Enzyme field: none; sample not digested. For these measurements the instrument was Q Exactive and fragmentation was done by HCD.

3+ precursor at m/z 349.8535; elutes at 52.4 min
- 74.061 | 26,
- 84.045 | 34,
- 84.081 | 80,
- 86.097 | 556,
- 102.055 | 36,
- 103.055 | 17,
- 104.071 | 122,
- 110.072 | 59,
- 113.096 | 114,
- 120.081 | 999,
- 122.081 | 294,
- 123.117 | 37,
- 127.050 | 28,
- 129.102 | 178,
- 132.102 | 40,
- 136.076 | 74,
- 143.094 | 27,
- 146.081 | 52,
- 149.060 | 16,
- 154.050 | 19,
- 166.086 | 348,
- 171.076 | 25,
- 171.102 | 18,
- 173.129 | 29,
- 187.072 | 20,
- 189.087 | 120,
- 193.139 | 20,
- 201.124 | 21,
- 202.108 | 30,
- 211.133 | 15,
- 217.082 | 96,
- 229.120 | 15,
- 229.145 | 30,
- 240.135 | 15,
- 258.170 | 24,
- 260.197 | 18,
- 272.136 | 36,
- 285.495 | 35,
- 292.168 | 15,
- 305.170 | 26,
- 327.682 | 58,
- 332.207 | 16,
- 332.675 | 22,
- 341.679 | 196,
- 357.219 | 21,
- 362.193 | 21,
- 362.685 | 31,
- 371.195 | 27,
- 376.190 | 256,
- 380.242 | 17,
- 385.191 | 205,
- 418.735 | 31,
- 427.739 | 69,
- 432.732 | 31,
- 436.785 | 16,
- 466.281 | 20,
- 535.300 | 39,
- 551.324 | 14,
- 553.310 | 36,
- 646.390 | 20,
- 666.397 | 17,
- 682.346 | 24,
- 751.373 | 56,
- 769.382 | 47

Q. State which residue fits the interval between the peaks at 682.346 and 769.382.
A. The spacing comes out at 87.036. That corresponds to serine (S), residue mass 87.032.

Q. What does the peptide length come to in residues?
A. Peptide length = 9 residues.

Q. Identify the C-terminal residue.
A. Phenylalanine, symbol F.

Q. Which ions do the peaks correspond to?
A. 120.081 -> immonium F, 86.097 -> immonium L/I, 166.086 -> y1, 376.190 -> b7-H2O 2+, 385.191 -> b7 2+, 341.679 -> b6 2+, 189.087 -> a2, 217.082 -> b2, 84.081 -> immonium K-NH3, 110.072 -> immonium H, 751.373 -> b7-H2O, 769.382 -> b7, 102.055 -> immonium E, 84.045 -> immonium E-H2O, 432.732 -> b8-H2O 2+, 173.129 -> int SI-CO, 682.346 -> b6, 332.675 -> b6-H2O 2+, 201.124 -> int SI

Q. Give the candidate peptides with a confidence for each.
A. SEKSIHSIF
Conf.: 0.98
Could also be: none close

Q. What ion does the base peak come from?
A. The ion immonium F accounts for m/z 120.081: the immonium ion of phenylalanine.

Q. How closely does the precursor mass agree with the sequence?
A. Calculated m/z: 349.8538; error: -0.9 ppm.